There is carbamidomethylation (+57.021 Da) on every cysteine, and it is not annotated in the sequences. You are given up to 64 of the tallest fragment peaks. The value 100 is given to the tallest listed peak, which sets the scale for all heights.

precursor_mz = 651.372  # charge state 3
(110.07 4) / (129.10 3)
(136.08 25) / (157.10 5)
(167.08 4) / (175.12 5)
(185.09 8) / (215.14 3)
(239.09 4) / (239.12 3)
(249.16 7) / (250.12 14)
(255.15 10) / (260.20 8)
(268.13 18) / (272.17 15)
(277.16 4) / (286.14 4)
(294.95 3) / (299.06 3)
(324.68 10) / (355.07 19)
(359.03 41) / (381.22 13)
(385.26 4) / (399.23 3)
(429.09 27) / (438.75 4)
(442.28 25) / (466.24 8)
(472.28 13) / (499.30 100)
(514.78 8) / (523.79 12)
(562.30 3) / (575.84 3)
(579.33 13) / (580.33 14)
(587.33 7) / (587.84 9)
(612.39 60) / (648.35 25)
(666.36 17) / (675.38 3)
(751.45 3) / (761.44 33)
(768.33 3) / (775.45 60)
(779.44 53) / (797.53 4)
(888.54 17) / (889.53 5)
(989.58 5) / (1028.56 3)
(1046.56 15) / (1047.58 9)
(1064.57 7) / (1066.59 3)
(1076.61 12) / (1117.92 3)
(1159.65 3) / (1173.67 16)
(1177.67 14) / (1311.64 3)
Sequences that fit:
  HTVQLSLPSTLYLGGLPR | 99%
Chemical formula: C89H146N24O25; Calculated mass: 1951.0891 Da; Cleavages seen: 15 of 17; Protein match: Carbonic anhydrase 14 (CA14, Q9ULX7); Residues: 84-101; Organism: Homo sapiens; Order taken from the database: H1-T2, V3-Q4
Labelled peaks: 110.07: imm. H | 136.08: imm. Y | 157.10: PS-28 internal | 167.08: PS-18 internal | 175.12: y1 | 185.09: PS internal | 215.14: TL internal | 239.12: b2 | 249.16: LY-28 internal | 255.15: y2-17 | 268.13: PST-18 internal | 272.17: y2 | 277.16: LY internal | 286.14: PST internal | 324.68: b6-18^2 | 381.22: b7-18^2 | 385.26: y3 | 399.23: LPST internal | 438.75: b8^2 | 442.28: y4 | 466.24: b4 | 499.30: y5 | 523.79: b10-18^2 | 562.30: b5-17 | 579.33: b5 | 580.33: b11-18^2 | 587.33: y11^2 | 587.84: y11^2+i | 612.39: y6 | 648.35: b6-18 | 666.36: b6 | 675.38: PSTLYL internal | 751.45: a7 | 761.44: b7-18 | 775.45: y7 | 779.44: b7 | 888.54: y8 | 989.58: y9 | 1046.56: b10-18 | 1064.57: b10 | 1076.61: y10 | 1159.65: b11-18 | 1173.67: y11 | 1177.67: b11

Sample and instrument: The analysed material came from Homo sapiens. Spectra were acquired by HCD fragmentation.